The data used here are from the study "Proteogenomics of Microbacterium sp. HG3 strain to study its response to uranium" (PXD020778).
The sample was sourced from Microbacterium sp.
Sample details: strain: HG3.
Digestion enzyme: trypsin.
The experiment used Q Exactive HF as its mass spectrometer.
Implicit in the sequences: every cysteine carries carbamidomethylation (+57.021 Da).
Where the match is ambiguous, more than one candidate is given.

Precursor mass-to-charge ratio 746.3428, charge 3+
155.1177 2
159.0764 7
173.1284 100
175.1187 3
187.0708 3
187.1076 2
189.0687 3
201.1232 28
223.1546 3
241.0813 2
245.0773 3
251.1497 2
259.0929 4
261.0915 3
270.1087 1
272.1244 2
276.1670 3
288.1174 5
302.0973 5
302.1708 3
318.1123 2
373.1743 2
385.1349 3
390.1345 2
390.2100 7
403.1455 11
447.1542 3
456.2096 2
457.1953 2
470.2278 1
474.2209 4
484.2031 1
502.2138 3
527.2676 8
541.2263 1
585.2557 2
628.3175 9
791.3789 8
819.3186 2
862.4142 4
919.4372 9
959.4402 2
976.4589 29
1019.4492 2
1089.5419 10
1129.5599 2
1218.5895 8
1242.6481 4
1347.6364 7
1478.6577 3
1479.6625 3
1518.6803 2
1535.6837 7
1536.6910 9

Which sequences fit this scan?
TVTGEDVGMEELGGAYTHNTR (prob. 0.98)

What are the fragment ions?
173.13 [a2+], 976.46 [y9+], 201.12 [b2+], 403.15 [int(TGED)], 1089.54 [y10+], 919.44 [y8+], 628.32 [y5+], 1536.69 [y14+ isotope], 791.38 [y6+], 527.27 [y4+], 1218.59 [y11+], 159.08 [int(TG)], 1535.68 [y14+], 1347.64 [y12+], 390.21 [y3+], 288.12 [int(TGE)], 302.10 [int(GED)], 862.41 [y7+], 259.09 [int(EE)], 302.17 [b3+], 276.17 [y2+], 175.12 [y1+], 1479.66 [y13+ isotope], 245.08 [int(ED)], 189.07 [int(GM)], 447.15 [int(GMEE)], 1478.66 [y13+], 261.09 [int(ME)], 187.07 [int(GE)], 272.12 [int(DVG)], 318.11 [int(GME)], 959.44 [y9-NH3+], 1518.68 [y14-NH3+], 241.08 [int(EE-H2O)], 390.13 [int(MEE)], 585.26 [b6-H2O+], 270.11 [int(TGE-H2O)], 470.23 [b5-H2O+]

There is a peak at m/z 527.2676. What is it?
That peak, m/z 527.2676, is y4+: the last 4 residues (HNTR), charge 1+.

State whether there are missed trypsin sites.
Zero.

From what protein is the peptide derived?
Acyl-CoA carboxylase subunit beta (PWF71_05670, A0AAJ5VDB9, Microbacterium maritypicum), residues 212 to 232 (shared; other genes: 2).